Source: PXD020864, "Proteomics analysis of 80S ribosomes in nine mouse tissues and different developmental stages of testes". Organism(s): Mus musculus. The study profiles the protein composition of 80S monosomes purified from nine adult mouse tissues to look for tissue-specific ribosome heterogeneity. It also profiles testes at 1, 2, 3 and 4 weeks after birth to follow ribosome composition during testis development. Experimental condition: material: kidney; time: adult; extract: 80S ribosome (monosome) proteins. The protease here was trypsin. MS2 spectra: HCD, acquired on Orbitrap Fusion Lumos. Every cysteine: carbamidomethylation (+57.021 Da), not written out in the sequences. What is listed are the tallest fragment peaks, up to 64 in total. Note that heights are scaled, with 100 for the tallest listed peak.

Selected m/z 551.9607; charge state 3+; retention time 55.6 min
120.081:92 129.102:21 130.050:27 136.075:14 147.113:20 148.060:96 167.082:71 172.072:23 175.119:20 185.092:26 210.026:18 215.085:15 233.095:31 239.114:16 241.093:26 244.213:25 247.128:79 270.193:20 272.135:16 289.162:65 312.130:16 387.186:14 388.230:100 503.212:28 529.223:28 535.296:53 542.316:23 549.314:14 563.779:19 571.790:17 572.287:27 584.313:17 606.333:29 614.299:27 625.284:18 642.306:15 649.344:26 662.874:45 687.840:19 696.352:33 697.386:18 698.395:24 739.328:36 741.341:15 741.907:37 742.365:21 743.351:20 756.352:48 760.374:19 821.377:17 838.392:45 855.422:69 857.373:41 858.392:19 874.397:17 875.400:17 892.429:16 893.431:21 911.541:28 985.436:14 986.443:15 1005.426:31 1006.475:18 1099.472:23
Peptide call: (carb)-GASAINWTLIHGDKK (prob. 0.70)
Observed mass: 1652.860 Da
Fragment assignments: 129.102 [y1-H2O], 147.113 [y1], 172.072 [b2], 241.093 [b3-H2O], 312.130 [b4-H2O], 549.314 [y9++], 584.313 [y5], 606.333 [y10++], 662.874 [y11++], 697.386 [y6], 698.395 [y12++], 741.907 [y13++], 743.351 [b7], 911.541 [y8]